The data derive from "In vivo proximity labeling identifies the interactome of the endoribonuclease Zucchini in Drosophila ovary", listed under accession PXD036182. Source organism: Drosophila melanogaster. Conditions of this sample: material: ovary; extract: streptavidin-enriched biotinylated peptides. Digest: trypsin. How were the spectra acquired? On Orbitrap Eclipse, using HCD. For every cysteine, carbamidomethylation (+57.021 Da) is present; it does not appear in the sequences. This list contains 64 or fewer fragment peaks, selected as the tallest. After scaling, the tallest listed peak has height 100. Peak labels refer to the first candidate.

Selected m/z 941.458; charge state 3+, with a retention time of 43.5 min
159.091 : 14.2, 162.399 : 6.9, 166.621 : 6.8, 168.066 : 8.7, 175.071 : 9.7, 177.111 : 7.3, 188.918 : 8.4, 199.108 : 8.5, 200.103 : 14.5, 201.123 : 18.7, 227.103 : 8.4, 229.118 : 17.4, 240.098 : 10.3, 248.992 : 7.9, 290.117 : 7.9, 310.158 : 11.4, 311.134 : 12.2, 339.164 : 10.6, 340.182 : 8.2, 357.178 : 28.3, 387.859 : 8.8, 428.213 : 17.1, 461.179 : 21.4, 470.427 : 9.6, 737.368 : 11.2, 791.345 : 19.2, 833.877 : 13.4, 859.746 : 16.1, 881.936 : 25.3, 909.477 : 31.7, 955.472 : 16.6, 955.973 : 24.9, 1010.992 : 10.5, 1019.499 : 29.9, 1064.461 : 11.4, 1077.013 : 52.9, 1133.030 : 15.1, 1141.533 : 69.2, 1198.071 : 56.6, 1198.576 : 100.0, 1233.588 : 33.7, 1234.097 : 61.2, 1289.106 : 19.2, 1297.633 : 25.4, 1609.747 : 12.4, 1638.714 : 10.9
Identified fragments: y4+ at 461.179, y7+ at 791.345, y9+ at 1064.461, y16++ at 881.936, y17++ at 955.472, y18++ at 1019.499, y19++ at 1077.013, y20++ at 1141.533, y21++ at 1198.071, y22++ at 1233.588, y23++ at 1297.633, b2+ at 229.118, b3+ at 357.178, b4+ at 428.213, y18-NH3++ at 1010.992, y20-NH3++ at 1133.030, y23-NH3++ at 1289.106, b3-H2O+ at 339.164, a2+ at 201.123, int(SS) at 175.071, int(QA) at 200.103, y17++ 13C at 955.973, y21++ 13C at 1198.576, y22++ 13C at 1234.097
Hits:
* VEQALEDQFTSGRILACISSRPGQC, highly likely
Molecular formula: C117H192N36O41S2
Theoretical neutral mass: 2821.3487 Da
Share of listed intensity explained: 75%
Backbone bonds with an ion: 11 of 24
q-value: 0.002
Measured neutral mass: 2821.352 Da
Cleavage: one end was not made by the enzyme
Order not fixed by the main ion series: V1-E2, T10-A16, C17-I18, S19-R21, P22-C25